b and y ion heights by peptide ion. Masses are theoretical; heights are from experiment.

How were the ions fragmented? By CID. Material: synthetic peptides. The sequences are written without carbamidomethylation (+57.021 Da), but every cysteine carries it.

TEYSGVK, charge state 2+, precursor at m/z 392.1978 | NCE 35
147.113 4 y1
195.621 1 y4^2
231.098 36 b2
246.181 1 y2
277.153 6 y5^2
303.203 2 y3
341.674 2 y6^2
390.235 1 y4
394.161 1 b3
481.193 15 b4
538.214 7 b5
553.298 100 y5
637.283 3 b6
682.341 5 y6

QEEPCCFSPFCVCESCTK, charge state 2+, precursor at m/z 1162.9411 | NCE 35
387.151 2 b3
408.191 1 y3
484.204 2 b4
495.223 6 y4
624.266 5 y5
644.234 2 b5
644.262 2 y10^2
687.778 1 y11^2
784.296 20 y6
804.265 2 b6
841.328 1 y13^2
883.365 8 y7
951.333 6 b7
969.869 100 y15^2
1034.391 5 y16^2
1038.366 8 b8
1043.396 14 y8
1098.912 1 y17^2
1135.418 1 b9
1190.464 2 y9
1282.487 3 b10
1287.517 60 y10
1374.549 40 y11
1442.517 2 b11
1521.617 9 y12
1541.586 4 b12
1681.648 6 y13
1701.616 1 b13
1830.659 2 b14
1841.678 1 y14
1917.691 1 b15
1938.731 7 y15

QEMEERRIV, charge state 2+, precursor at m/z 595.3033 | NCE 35
231.170 1 y2
258.108 4 b2
272.190 14 y4^2
336.711 23 y5^2
387.271 13 y3
389.149 5 b3
401.233 5 y6^2
402.171 1 b6^2
466.753 100 y7^2
480.222 39 b7^2
518.192 7 b4
531.274 7 y8^2
536.764 53 b8^2
543.373 65 y4
647.234 11 b5
672.415 15 y5
801.458 1 y6
803.335 3 b6
932.498 2 y7
959.436 1 b7
1072.520 1 b8

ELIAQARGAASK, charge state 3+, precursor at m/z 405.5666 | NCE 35
147.113 1 y1
153.095 1 y3^2
217.124 1 y5^2
234.145 1 y2
243.134 1 b2
295.174 5 y6^2
305.182 1 y3
330.693 32 y7^2
356.218 1 b3
376.219 1 y4
394.722 31 y8^2
427.255 1 b4
430.241 100 y9^2
433.241 3 y5
486.783 17 y10^2
589.342 1 y6
626.351 1 b6

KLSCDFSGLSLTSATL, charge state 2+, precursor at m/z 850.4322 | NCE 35
242.186 1 b2
304.187 1 y3
329.218 1 b3
391.219 1 y4
448.203 1 b8^2
489.249 1 b4
492.266 12 y5
548.261 6 b10^2
604.276 3 b5
605.350 4 y6
655.326 5 b12^2
692.383 7 y7
698.842 3 b13^2
734.361 6 b14^2
751.344 4 b6
784.885 100 b15^2
805.467 3 y8
838.376 3 b7
862.488 1 y9
895.398 3 b8
949.520 2 y10
1008.482 13 b9
1095.514 17 b10
1096.589 13 y11
1208.598 7 b11
1211.615 4 y12
1309.646 5 b12
1371.646 1 y13
1396.678 2 b13
1458.678 1 y14
1467.715 4 b14
1568.762 1 b15
1571.762 2 y15

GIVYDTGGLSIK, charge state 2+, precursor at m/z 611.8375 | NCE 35
171.113 1 b2
260.197 3 y2
270.181 28 b3
338.205 1 y7^2
347.229 23 y3
395.719 1 y8^2
433.245 10 b4
460.313 4 y4
477.251 2 y9^2
517.334 20 y5
526.785 83 y10^2
548.271 10 b5
574.356 20 y6
583.327 1 y11^2
649.319 12 b6
675.404 25 y7
706.341 6 b7
763.362 3 b8
790.430 61 y8
876.446 21 b9
953.494 100 y9
963.478 6 b10
1052.562 31 y10
1076.562 6 b11